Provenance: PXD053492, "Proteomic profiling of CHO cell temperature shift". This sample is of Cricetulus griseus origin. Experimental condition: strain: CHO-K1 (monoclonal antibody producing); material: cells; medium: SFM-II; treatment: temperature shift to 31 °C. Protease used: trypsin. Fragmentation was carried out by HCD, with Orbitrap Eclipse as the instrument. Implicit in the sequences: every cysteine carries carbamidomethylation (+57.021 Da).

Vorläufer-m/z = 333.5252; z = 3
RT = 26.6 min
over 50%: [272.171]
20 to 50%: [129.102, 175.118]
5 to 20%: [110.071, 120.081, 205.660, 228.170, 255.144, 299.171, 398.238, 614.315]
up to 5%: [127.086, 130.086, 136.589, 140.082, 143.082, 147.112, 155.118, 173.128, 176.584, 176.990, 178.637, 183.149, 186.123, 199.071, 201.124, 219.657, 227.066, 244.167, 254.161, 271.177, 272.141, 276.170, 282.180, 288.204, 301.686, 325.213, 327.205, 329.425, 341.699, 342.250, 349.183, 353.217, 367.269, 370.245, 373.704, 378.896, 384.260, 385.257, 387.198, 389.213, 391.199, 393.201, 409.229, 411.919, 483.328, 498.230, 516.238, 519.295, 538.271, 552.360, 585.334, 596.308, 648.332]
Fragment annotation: y2 2+ at 136.589 | int(AA) at 143.082 | y1 at 175.118 | y2-H2O at 254.161 | y2-NH3 at 255.144 | int(KAA) at 271.177 | y2 at 272.171 | int(KAAV) at 370.245 | b4 at 384.260 | y3 at 387.198 | b5 at 483.328 | y4-H2O at 498.230 | y4 at 516.238
Candidate sequences: {"IKAAVEDPR": "99%"}
Modified residues: none
Theoretical neutral mass: 997.5556 Da
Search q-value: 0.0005
Protein match: Dihydrolipoyllysine-residue succinyltransferase component of 2-oxoglutarate dehydrogenase complex, mitochondrial (Dlst, A0A8C2MLZ6)
Order not fixed by the main ion series: I1-A4